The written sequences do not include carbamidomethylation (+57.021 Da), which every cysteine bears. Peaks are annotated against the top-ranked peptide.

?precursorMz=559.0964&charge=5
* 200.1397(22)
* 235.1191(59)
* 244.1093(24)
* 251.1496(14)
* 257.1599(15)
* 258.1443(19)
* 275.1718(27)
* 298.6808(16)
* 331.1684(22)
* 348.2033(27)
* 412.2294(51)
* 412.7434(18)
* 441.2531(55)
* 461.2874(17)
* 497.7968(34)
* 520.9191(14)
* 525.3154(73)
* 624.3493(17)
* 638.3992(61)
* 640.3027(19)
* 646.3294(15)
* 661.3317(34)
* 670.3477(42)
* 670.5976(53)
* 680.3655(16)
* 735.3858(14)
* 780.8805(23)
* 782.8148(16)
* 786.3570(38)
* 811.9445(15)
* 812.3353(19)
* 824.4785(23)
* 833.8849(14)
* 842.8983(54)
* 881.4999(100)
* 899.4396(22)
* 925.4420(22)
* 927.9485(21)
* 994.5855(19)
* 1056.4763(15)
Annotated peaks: y2 at 275.1718, y3 at 412.2294, y4 at 525.3154, y5 at 638.3992, y6 at 824.4785, y6++ at 412.7434, y7 at 881.4999, y7++ at 441.2531, y8 at 994.5855, y8++ at 497.7968, y13++ at 811.9445, y17+++ at 680.3655, b3 at 348.2033, b4 at 461.2874, b5 at 624.3493, b8 at 925.4420, b14++ at 842.8983, b15++ at 899.4396, y2-H2O at 257.1599, y2-NH3 at 258.1443, b6-H2O at 735.3858, internal-PH at 235.1191, internal-GW at 244.1093, internal-HL at 251.1496
Leading candidate: IPHLYEGDLMKEEELLGWLLHQK
Match confidence: 0.99
Close rivals: n/a
PTMs: none | Bonds covered: 14 of 22 | Neutral mass: 2790.446 Da | Stretches of unproven order: I1-H3, G7-D8, L9-M10, K11-E14, Q22-K23

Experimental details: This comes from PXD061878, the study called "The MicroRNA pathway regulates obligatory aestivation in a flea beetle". Species of origin: Psylliodes chrysocephalus. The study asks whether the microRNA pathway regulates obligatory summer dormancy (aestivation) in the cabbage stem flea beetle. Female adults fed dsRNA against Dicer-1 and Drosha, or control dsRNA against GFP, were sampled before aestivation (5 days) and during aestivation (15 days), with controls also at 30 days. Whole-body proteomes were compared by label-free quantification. Conditions of this sample: material: whole body, adult females (pool of 4). Cleaved with trypsin. Spectra from Q Exactive, fragmentation method HCD.